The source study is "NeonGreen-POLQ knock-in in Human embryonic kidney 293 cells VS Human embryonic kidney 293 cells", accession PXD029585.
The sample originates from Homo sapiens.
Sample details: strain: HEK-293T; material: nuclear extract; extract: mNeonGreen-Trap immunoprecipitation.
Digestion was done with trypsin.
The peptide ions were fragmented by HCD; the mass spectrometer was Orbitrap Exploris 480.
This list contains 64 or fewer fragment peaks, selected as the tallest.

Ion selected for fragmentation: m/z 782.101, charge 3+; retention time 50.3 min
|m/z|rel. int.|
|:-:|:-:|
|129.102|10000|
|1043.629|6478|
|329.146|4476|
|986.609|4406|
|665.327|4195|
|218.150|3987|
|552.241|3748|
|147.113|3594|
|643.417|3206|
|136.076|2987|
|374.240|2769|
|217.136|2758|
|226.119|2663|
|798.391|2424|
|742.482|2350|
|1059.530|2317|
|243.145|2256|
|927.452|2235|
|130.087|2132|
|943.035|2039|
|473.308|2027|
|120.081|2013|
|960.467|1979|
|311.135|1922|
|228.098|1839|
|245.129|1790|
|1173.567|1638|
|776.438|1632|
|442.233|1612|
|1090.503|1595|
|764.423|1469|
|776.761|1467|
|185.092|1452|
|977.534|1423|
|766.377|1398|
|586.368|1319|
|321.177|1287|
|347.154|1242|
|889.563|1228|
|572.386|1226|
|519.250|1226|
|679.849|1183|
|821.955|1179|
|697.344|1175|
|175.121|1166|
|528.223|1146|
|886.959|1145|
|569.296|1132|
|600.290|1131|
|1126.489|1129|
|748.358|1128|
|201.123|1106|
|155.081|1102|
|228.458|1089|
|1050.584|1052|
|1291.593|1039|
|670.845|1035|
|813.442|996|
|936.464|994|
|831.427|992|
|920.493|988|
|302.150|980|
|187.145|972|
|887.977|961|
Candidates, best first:
#1 GSTTINKEEVNKGPFVAVVGVAK, 0.99
Modifications: none | Chemical formula: C104H174N28O33 | Theoretical neutral mass: 2343.2798 Da | Bond coverage: 17 of 22 | From protein: MORC family CW-type zinc finger protein 4 (MORC4, Q8TE76) | Residues whose order the peaks leave open: G1-T4, N6-K7, G20-V21
Peaks accounted for:
mz,ion
129.102,y1-H2O
1043.629,y11
329.146,b4-H2O
986.609,y10
218.150,y2
147.113,y1
643.417,y7
374.240,y4
742.482,y8
1059.530,b10
243.145,NK internal
130.087,y1-NH3
943.035,y18++
473.308,y5
120.081,F immonium
960.467,b9
228.098,b3-H2O
245.129,PF internal
1173.567,b11
776.438,precursor-NH3+++
442.233,b5-H2O
977.534,b19-NH3++
586.368,y12++
347.154,b4
889.563,y9
572.386,y6
679.849,b13++
821.955,y16++
886.959,b17++
201.123,y2-NH3
155.081,GP internal
670.845,b13-H2O++
813.442,y16-NH3++
831.427,b8
302.150,GPF internal
Likely interfering peptide: HGDEIITSTTSNYETQTFSSK [z=3] - y3 321.177, b5 552.241, y5 569.296, b6 665.327, b7 766.377, y9 1090.503